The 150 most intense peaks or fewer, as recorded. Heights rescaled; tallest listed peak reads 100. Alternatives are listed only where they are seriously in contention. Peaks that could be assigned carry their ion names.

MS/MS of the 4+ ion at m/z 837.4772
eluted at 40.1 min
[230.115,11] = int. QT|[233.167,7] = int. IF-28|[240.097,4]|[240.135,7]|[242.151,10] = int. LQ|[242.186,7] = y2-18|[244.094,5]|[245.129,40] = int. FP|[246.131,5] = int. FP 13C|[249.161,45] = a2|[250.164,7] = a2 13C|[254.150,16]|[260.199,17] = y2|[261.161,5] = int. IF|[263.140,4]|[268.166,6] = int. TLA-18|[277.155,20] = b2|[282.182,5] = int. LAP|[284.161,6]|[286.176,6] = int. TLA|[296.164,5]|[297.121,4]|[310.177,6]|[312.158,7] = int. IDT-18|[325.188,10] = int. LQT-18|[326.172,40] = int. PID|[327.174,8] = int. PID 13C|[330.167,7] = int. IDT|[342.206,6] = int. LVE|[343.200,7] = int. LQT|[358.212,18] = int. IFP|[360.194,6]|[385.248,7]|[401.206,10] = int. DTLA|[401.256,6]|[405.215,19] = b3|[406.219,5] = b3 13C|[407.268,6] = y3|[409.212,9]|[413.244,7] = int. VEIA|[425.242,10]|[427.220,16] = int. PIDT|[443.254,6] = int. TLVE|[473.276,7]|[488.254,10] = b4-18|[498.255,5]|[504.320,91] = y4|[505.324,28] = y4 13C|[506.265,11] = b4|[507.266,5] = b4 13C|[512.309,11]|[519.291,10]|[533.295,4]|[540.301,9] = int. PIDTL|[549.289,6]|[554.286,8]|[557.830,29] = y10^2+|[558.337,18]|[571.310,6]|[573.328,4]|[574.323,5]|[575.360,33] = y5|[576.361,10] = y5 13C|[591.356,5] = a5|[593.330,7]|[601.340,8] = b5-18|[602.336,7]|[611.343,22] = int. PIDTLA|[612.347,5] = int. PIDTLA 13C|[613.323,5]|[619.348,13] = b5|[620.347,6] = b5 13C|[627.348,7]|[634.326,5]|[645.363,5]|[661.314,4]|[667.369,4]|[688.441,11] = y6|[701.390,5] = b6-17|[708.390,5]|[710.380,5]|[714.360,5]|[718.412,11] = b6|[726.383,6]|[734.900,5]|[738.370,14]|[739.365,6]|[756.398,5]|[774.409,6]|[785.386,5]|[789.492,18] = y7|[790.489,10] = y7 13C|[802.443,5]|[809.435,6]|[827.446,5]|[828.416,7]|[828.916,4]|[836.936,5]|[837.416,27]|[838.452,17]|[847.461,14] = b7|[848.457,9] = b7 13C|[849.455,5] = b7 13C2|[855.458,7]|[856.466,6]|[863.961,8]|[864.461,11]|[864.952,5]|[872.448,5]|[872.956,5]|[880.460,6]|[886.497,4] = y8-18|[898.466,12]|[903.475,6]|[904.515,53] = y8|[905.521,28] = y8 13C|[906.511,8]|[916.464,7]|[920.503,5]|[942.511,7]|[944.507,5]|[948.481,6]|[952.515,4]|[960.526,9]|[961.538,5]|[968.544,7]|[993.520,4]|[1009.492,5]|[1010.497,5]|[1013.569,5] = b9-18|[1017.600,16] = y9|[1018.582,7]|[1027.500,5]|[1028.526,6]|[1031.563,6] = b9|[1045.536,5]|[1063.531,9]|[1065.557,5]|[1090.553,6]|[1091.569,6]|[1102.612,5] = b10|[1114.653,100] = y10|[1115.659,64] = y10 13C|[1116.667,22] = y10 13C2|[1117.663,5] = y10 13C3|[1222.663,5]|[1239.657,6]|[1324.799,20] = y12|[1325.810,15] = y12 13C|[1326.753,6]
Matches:
1. YLQTLVEIAAEKNSTTIFPIPIDTLAPFIK	0.90
Modified residues: none | Bonds covered: 18 of 29 | Species: Nitrospira moscoviensis | Stretches of unproven order: Y1-L2, I8-A9, E11-F18, P19-I20, I29-K30

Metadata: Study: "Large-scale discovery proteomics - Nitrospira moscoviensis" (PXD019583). Source species: Nitrospira moscoviensis. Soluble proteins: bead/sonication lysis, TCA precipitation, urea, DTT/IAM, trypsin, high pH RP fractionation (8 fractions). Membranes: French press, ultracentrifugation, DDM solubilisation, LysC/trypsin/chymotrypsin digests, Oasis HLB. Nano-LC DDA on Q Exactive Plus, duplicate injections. Conditions of this sample: strain: M-1; genome: NZ_CP011801.1; material: cells; medium: NOB mineral salts medium with nitrite; setting: membrane bioreactor, steady state; extract: membrane protein fraction (DDM solubilised). Enzyme: trypsin.